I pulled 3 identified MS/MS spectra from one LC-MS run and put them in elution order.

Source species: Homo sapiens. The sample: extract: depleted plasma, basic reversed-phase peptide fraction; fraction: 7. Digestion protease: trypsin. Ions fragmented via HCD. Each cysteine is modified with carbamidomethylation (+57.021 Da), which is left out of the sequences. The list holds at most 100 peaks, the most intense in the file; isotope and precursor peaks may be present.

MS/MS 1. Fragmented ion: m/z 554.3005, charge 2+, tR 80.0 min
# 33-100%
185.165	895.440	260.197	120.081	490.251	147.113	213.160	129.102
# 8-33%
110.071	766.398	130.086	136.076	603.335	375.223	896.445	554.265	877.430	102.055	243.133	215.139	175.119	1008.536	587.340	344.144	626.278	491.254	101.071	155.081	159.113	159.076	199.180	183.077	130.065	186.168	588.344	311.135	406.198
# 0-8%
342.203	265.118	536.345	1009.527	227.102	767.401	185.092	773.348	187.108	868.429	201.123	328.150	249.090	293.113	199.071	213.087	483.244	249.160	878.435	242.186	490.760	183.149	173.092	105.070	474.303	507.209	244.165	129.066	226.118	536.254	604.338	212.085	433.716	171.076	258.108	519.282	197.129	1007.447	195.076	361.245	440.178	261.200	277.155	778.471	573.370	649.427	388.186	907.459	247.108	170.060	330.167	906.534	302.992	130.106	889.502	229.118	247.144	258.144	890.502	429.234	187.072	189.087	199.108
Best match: VLEYLN(+0.98)DLK (99%)
Annotated peaks: 102.055 immonium E; 129.102 y1-18; 130.086 y1-17; 130.106 y1-18+i; 136.076 immonium Y; 147.113 y1; 185.165 a2; 186.168 a2+i; 201.123 internal LN(+0.98)-28; 213.160 b2; 215.139 internal LE-28; 229.118 internal LN(+0.98); 242.186 y2-18; 243.133 internal LE; 249.160 internal YL-28; 260.197 y2; 261.200 y2+i; 265.118 internal EY-28; 277.155 internal YL; 293.113 internal EY; 342.203 b3; 344.144 internal LN(+0.98)D; 375.223 y3; 388.186 internal LEY-18; 406.198 internal LEY; 490.251 y4; 491.254 y4+i; 507.209 internal YLN(+0.98)D; 519.282 internal LEYL; 603.335 y5; 604.338 y5+i; 766.398 y6; 767.401 y6+i; 877.430 y7-18; 878.435 y7-18+i; 895.440 y7; 896.445 y7+i

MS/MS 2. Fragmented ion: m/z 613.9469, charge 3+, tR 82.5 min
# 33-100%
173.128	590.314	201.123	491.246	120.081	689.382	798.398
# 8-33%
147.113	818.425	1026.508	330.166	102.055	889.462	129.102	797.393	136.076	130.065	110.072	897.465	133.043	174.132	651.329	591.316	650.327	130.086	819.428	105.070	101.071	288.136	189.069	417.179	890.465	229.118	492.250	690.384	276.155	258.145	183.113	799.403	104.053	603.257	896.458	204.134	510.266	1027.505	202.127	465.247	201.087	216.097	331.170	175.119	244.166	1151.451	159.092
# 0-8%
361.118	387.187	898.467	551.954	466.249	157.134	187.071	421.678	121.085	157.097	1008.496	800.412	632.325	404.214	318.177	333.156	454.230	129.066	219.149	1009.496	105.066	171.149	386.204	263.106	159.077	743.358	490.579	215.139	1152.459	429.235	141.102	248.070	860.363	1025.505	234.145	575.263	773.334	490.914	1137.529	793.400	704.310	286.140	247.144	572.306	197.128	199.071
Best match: MGVEWTSCAEVVSQEK (99%)
Annotated peaks: 101.071 immonium Q; 102.055 immonium E; 104.053 immonium M; 129.102 y1-18; 130.086 y1-17; 133.043 immonium C(cam); 147.113 y1; 159.092 immonium W; 189.069 b2; 258.145 y2-18; 276.155 y2; 286.140 internal GVE; 288.136 b3; 361.118 internal CAE; 386.204 y3-18; 387.187 y3-17; 404.214 y3; 417.179 b4; 491.246 y4; 492.250 y4+i; 572.306 y5-18; 575.263 a5; 590.314 y5; 591.316 y5+i; 603.257 b5; 689.382 y6; 690.384 y6+i; 704.310 b6; 773.334 b7-18; 818.425 y7; 819.428 y7+i; 889.462 y8; 890.465 y8+i; 1151.451 b10; 1152.459 b10+i

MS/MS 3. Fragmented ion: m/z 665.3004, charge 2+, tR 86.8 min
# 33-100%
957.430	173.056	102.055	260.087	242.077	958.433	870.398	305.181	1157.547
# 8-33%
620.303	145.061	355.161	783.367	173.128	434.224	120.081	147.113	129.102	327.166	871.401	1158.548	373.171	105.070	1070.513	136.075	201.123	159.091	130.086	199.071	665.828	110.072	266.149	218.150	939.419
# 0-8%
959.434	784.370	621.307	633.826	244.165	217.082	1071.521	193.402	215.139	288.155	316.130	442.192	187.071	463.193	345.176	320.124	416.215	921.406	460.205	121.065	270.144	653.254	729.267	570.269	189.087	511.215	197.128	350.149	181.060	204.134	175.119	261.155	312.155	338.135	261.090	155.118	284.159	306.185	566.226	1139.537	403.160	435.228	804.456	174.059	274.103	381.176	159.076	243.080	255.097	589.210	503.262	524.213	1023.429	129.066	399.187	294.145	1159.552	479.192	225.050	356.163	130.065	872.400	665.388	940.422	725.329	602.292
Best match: (+43.01)-ESLSSYWESAK (99%)
Annotated peaks: 102.055 immonium E; 129.102 y1-18; 130.086 y1-17; 136.075 immonium Y; 145.061 a1; 147.113 y1; 159.076 internal SA; 159.091 immonium W; 173.056 b1; 174.059 b1+i; 189.087 internal ES-28; 199.071 internal ES-18; 201.123 y2-17; 217.082 internal ES; 218.150 y2; 242.077 b2-18; 243.080 b2-18+i; 260.087 b2; 261.090 b2+i; 288.155 y3-17; 305.181 y3; 306.185 y3+i; 316.130 internal WE; 320.124 internal SSY-18; 338.135 internal SSY; 345.176 a3; 350.149 internal YW; 355.161 b3-18; 356.163 b3-18+i; 373.171 b3; 403.160 internal WES; 416.215 y4-18; 434.224 y4; 435.228 y4+i; 442.192 b4-18; 460.205 b4; 479.192 internal YWE; 524.213 internal SSYW; 566.226 internal SYWE; 570.269 y10-18^2; 602.292 y5-18; 620.303 y5; 621.307 y5+i; 783.367 y6; 784.370 y6+i; 870.398 y7; 871.401 y7+i; 872.400 y7+2i; 939.419 y8-18; 940.422 y8-18+i; 957.430 y8; 958.433 y8+i; 959.434 y8+2i; 1070.513 y9; 1071.521 y9+i; 1139.537 y10-18; 1157.547 y10; 1158.548 y10+i; 1159.552 y10+2i